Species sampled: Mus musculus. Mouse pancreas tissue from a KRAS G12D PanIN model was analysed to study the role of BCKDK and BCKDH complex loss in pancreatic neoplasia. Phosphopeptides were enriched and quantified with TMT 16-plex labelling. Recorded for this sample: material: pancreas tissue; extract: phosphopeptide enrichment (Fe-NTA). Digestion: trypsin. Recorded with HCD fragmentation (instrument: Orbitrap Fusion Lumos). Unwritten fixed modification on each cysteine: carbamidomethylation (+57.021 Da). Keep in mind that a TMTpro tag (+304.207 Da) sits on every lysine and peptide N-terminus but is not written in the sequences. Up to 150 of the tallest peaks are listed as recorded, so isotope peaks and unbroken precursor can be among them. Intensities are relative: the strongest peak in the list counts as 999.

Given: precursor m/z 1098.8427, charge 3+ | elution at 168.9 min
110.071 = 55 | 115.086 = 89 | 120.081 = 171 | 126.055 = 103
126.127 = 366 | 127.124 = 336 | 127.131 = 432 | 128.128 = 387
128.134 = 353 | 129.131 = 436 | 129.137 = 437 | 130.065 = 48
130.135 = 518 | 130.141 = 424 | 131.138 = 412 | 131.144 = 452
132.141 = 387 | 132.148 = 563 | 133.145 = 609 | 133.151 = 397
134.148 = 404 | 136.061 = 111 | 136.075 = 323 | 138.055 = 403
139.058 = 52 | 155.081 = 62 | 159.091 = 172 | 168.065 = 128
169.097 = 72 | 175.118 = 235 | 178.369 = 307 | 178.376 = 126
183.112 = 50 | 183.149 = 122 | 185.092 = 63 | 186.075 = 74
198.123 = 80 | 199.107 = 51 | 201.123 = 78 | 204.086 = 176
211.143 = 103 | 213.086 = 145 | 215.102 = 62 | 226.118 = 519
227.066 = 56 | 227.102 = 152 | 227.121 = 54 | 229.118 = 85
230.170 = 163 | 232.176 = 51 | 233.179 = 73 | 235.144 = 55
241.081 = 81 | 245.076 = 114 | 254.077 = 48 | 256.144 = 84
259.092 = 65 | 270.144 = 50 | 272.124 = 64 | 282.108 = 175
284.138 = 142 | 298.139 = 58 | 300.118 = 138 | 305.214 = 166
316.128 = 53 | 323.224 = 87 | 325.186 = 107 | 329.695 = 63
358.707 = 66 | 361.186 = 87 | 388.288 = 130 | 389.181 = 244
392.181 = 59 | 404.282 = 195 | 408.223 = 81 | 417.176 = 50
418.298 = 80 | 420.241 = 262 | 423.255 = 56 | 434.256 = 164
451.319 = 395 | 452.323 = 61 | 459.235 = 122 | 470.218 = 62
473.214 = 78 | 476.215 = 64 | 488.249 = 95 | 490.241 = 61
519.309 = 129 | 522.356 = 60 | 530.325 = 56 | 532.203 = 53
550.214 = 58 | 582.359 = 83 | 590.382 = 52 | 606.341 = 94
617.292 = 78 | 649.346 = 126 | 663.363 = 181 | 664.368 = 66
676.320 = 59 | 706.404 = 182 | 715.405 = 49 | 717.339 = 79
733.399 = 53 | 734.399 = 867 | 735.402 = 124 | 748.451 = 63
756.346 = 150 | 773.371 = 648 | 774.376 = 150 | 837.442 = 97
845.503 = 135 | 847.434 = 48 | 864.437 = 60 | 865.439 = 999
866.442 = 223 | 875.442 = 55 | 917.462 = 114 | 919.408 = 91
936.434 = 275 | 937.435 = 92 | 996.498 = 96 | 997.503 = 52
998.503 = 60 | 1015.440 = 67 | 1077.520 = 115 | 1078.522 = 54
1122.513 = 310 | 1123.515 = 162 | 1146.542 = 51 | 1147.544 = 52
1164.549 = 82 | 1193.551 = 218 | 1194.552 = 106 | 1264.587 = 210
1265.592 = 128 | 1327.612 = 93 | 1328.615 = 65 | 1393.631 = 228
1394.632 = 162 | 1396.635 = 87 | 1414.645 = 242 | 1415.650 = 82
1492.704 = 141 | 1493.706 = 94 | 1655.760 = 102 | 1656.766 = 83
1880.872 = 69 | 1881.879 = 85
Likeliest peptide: DVSGAMPDSYSPQYVEAAWYPWWER - 0.99
PTMs: only the fixed ones | Elemental formula: C147[13C]7H209N33[15N]2O44S | Monoisotopic mass: 3293.5089 Da | Share of listed intensity explained: 74% | Cleavages seen: 21 of 24 | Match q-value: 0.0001 | Taxon: Mus musculus | Observed mass: 3293.506 Da | Order taken from the database: P7-D8, P12-Q13, W23-E24
Identified fragments:
- reporter, 126.127
- reporter, 127.124
- reporter, 127.131
- reporter, 128.128
- reporter, 128.134
- reporter, 129.131
- reporter, 129.137
- reporter, 130.135
- reporter, 130.141
- reporter, 131.138
- reporter, 131.144
- reporter, 132.141
- reporter, 132.148
- reporter, 133.145
- reporter, 133.151
- reporter, 134.148
- Imm-Y, 136.075
- Imm-W, 159.091
- y(1), 175.118
- internal SP, 185.092
- internal PQ-28, 198.123
- internal VE-28, 201.123
- internal PD, 213.086
- internal PQ, 226.118
- internal PQ isotope, 227.121
- internal VE, 229.118
- internal PW-28, 256.144
- internal EAA, 272.124
- internal PDS-18, 282.108
- internal PW, 284.138
- internal PDS, 300.118
- intact tag, 305.214
- internal WE, 316.128
- internal PQY, 389.181
- internal YVE, 392.181
- b(1), 420.241
- internal PWW, 470.218
- y(3)-17, 473.214
- internal YSPQ, 476.215
- internal PQYV, 488.249
- y(3), 490.241
- b(2), 519.309
- internal PDSYS, 550.214
- b(3), 606.341
- internal PQYVE, 617.292
- b(4), 663.363
- b(4) isotope, 664.368
- y(4), 676.320
- a(5), 706.404
- b(5), 734.399
- b(5) isotope, 735.402
- y(5)-17, 756.346
- y(5), 773.371
- y(5) isotope, 774.376
- a(6), 837.442
- b(6)-18, 847.434
- b(6), 865.439
- b(6) isotope, 866.442
- y(6)-17, 919.408
- y(6), 936.434
- y(6) isotope, 937.435
- b(8), 1077.520
- b(8) isotope, 1078.522
- y(7), 1122.513
- y(7) isotope, 1123.515
- b(9)-18, 1146.542
- b(9)-18 isotope, 1147.544
- b(9), 1164.549
- y(8), 1193.551
- y(8) isotope, 1194.552
- y(9), 1264.587
- y(9) isotope, 1265.592
- b(10), 1327.612
- b(10) isotope, 1328.615
- y(10), 1393.631
- y(10) isotope, 1394.632
- b(11)-18, 1396.635
- b(11), 1414.645
- b(11) isotope, 1415.650
- y(11), 1492.704
- y(11) isotope, 1493.706
- y(12), 1655.760
- y(12) isotope, 1656.766
- y(14), 1880.872
- y(14) isotope, 1881.879